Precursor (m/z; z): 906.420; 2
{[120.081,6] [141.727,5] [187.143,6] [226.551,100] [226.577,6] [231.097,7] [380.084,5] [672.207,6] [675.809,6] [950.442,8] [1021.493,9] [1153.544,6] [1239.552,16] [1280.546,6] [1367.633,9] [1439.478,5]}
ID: LTTEQSMAC(+57.02)LEEMLR (confidence 0.90)
Elemental formula: C73H126N20O27S3
Share of listed intensity explained: 26%
Labelled peaks: 1239.552 y10+, 1367.633 y11+, 1021.493 y8+, 950.442 y7+, 675.809 y11-NH3++, 187.143 a2+

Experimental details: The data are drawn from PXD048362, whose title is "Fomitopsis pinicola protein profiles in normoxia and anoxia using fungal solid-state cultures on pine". Organism(s): Fomitopsis pinicola. The protease here was trypsin. Mass spectrometer: Orbitrap Exploris 480.